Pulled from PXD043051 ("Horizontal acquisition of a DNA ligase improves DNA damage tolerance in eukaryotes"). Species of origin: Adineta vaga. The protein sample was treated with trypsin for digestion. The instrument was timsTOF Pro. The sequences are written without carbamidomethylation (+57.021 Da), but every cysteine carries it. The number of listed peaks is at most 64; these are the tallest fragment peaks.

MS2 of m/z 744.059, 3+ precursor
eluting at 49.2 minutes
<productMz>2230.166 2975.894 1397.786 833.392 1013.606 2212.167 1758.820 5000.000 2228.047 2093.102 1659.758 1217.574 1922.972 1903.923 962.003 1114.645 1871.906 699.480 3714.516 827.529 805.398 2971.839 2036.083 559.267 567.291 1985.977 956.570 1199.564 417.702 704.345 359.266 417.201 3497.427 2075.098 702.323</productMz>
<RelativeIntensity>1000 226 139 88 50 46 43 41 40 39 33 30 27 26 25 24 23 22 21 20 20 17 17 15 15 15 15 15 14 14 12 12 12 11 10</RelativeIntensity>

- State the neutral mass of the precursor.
  2229.155 Da. Working: subtract the proton mass 1.00728 from the m/z, then multiply by 3.

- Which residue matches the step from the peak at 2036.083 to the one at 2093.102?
  The gap comes to 57.019. The residue that fits is glycine (G), residue mass 57.021.

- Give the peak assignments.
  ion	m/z
y3	359.266
y7	699.480
y8	827.529
y9	956.570
y10	1013.606
y11	1114.645
y13	1397.786
y18	1922.972
y18^2	962.003
y19	2036.083
y20	2093.102
b6	567.291
b7	704.345
b8	833.392
b8^2	417.201
b11	1217.574
b13^2	702.323
b16	1659.758
b17	1758.820
b18	1871.906
y20-18	2075.098
b11-18	1199.564
a8	805.398
prec	2230.166

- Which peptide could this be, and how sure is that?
    HGIGTTHEPWTGEQGAVLLVK, probability 0.99

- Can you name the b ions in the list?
  b6, b7, b8, b11, b13, b16, b17 and b18.

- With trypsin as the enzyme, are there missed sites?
  None present.

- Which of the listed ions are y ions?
  y3, y7, y8, y9, y10, y11, y13, y18, y19 and y20.

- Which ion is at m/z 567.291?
  At m/z 567.291 the ion is b6, which denotes the first 6 residues (HGIGTT), charge 1+.